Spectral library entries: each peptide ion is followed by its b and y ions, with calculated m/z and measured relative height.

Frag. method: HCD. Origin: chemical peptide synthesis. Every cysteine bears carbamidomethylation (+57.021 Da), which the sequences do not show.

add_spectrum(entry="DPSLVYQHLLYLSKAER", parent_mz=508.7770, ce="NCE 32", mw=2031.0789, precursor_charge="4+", masses=[175.12,213.09,235.14,252.15,295.67,300.12,304.16,375.20,410.57,413.20,433.74,490.28,503.29,507.61,512.27,540.64,546.82,578.33,590.33,607.34,615.35,679.38,703.41,760.91,810.45,866.47,979.56,1092.64,1229.70], heights=[0.223,0.348,0.189,0.071,0.107,0.242,0.037,0.493,0.138,0.153,0.180,0.222,0.262,0.490,0.051,0.512,0.251,0.179,0.722,0.292,1.000,0.233,0.292,0.843,0.452,0.310,0.336,0.171,0.039], ion=["y1","b2","y6^3","y4^2","y5^2","b3","y2","y3","y10^3","b4","y7^2","y8^2","y4","y12^3","b5","y13^3","y9^2","y14^3","y5","y15^3","y10^2","y11^2","y6","y12^2","y13^2","y7","y8","y9","y10"])

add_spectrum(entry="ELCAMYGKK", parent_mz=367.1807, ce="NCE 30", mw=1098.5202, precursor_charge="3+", masses=[147.11,166.62,243.13,248.15,275.21,313.67,332.23,349.19,403.16,429.20,495.29,626.33,697.37,857.40], heights=[0.425,0.018,0.017,0.072,0.113,0.125,0.481,0.247,0.030,0.199,1.000,0.455,0.229,0.021], ion=["y1","y3^2","b2","y4^2","y2","y5^2","y3","y6^2","b3","y7^2","y4","y5","y6","y7"])

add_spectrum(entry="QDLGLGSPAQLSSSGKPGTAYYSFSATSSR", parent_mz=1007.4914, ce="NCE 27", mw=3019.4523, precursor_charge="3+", masses=[175.12,244.09,349.18,357.18,414.20,450.23,521.27,527.28,584.30,608.30,671.34,747.85,755.37,811.89,812.42,839.43,840.40,840.93,842.40,883.92,927.44,967.48,970.95,1005.46,1008.51,1027.49,1080.57,1091.52,1127.04,1168.53,1175.57,1219.09,1239.56,1247.60,1304.14,1332.65,1389.19,1446.70,1494.69,1679.80,1940.90], heights=[0.024,0.257,0.013,0.209,0.165,0.019,0.017,0.127,0.053,0.055,0.120,0.126,0.045,0.027,0.027,0.020,0.070,0.034,0.104,0.072,0.092,0.027,0.217,0.085,0.357,0.175,0.016,0.102,0.049,0.077,0.883,0.247,0.081,1.000,0.158,0.401,0.108,0.031,0.302,0.018,0.016], ion=["y1","b2","y3","b3","b4","y4","y5","b5","b6","y6","b7","y14^2","y7","y15^2","b17^2","b9","y16^2","b18^2","y8","y17^2","y18^2","b10","y19^2","y9","b21^2","y20^2","b11","y21^2","y22^2","y10","y23^2","y24^2","y11","y25^2","y26^2","y27^2","y28^2","y29^2","y14","y16","y19"])

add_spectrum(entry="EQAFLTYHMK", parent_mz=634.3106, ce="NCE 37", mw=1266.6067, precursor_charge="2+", masses=[147.11,258.11,278.15,329.15,415.21,470.24,578.28,679.32,690.35,792.41,939.48,1010.51], heights=[0.144,0.447,0.365,0.177,1.000,0.013,0.459,0.719,0.014,0.556,0.324,0.330], ion=["y1","b2","y2","b3","y3","y7^2","y4","y5","b6","y6","y7","y8"])

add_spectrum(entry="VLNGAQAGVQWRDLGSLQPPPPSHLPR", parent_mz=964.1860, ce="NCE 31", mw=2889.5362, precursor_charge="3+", masses=[175.12,213.16,272.17,327.20,353.70,384.22,385.26,402.23,450.76,455.26,499.28,583.32,609.35,654.36,706.40,711.38,754.90,803.45,810.45,826.93,883.47,900.51,938.51,977.03,997.56,1041.06,1090.59,1119.10,1125.62,1154.62,1218.65,1254.17,1282.68,1339.70,1395.71,1652.85,1765.93,1766.97,1893.99], heights=[0.060,0.126,0.042,0.039,0.018,0.038,0.019,0.249,0.249,0.031,0.758,0.043,0.031,0.028,0.058,0.030,0.018,0.173,0.028,0.031,0.042,0.339,0.023,0.043,1.000,0.057,0.035,0.146,0.098,0.121,0.108,0.035,0.084,0.088,0.025,0.029,0.028,0.027,0.089], ion=["y1","b2","y2","b3","y6^2","b4","y3","y7^2","y8^2","b5","y9^2","b6","y5","b7","y6","b8","b14^2","y7","b9","b16^2","b17^2","y8","b10","y17^2","y9","y18^2","y19^2","y20^2","y10","y21^2","y22^2","y23^2","y24^2","y25^2","b13","b16","b17","y16","b18"])

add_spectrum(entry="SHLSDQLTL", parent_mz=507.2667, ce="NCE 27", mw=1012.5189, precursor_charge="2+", masses=[132.10,225.10,233.15,334.65,338.18,346.23,391.20,425.21,441.72,540.24,668.30,781.38], heights=[1.000,0.120,0.405,0.073,0.080,0.012,0.048,0.019,0.213,0.058,0.516,0.490], ion=["y1","b2","y2","b6^2","b3","y3","b7^2","b4","b8^2","b5","b6","b7"])

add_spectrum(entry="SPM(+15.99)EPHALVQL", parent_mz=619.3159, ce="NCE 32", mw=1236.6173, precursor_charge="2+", masses=[132.10,185.09,260.16,332.13,348.14,359.23,383.66,440.21,461.17,489.74,553.77,575.80,680.41,695.28,766.32,777.46,879.40,906.50,978.47,1053.54,1106.53], heights=[0.197,0.159,0.440,0.078,0.328,0.080,0.843,1.000,0.223,0.409,0.245,0.145,0.033,0.211,0.299,0.163,0.575,0.038,0.836,0.107,0.114], ion=["y1","b2","y2","b3","b6^2","y3","b7^2","b8^2","b4","b9^2","b10^2","y10^2","y6","b6","b7","y7","b8","y8","b9","y9","b10"])

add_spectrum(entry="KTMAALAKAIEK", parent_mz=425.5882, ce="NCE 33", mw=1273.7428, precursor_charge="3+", masses=[147.11,181.10,230.15,252.14,276.16,294.69,330.21,361.19,386.75,389.24,408.24,422.27,432.23,443.76,457.79,460.28,500.30,503.26,523.31,564.83,573.83,588.37,616.35,659.41,687.39,772.49,815.48,843.53,886.52,914.57,1045.61], heights=[0.692,0.017,0.076,0.008,0.495,0.129,0.108,0.048,0.152,0.328,0.009,0.211,0.188,0.058,0.274,1.000,0.025,0.493,0.175,0.033,0.163,0.548,0.195,0.777,0.153,0.291,0.027,0.290,0.026,0.393,0.011], ion=["y1","b3^2","b2","b5^2","y2","y5^2","y6^2","b3","y7^2","y3","b8^2","y8^2","b4","b9^2","y9^2","y4","b10^2","b5","y10^2","b11^2","y11^2","y5","b6","y6","b7","y7","b8","y8","b9","y9","y10"])

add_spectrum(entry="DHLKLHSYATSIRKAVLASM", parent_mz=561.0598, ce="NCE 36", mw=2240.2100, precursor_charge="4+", masses=[150.06,237.09,253.09,308.13,359.21,366.18,372.71,416.23,421.21,494.27,497.76,520.28,533.28,574.65,583.32,583.80,607.36,607.68,624.36,626.02,645.37,663.72,669.05,698.06,744.42,831.45,911.01], heights=[1.000,0.641,0.471,0.024,0.017,0.140,0.099,0.083,0.012,0.038,0.061,0.021,0.125,0.035,0.011,0.020,0.057,0.049,0.031,0.014,0.060,0.035,0.040,0.023,0.040,0.017,0.018], ion=["y1","y2","b2","y3","y10^3","b3","b6^2","b7^2","y4","b4","b8^2","y5","b9^2","b15^3","y16^3","b10^2","b5","b16^3","y12^2","y17^3","b17^3","y18^3","b18^3","b19^3","b6","b7","b16^2"])

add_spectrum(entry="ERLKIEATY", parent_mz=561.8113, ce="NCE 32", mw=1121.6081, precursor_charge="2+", masses=[182.08,264.17,283.13,286.15,320.71,354.17,385.23,399.24,420.75,471.27,483.21,497.29,527.33,596.29,640.41,769.46,837.47,840.49,941.54], heights=[0.857,0.013,1.000,0.167,0.074,0.044,0.180,0.129,0.317,0.348,0.012,0.064,0.254,0.004,0.155,0.357,0.009,0.294,0.072], ion=["y1","b4^2","y2","b2","b5^2","y3","b6^2","b3","b7^2","b8^2","y4","y8^2","b4","y5","b5","b6","y7","b7","b8"])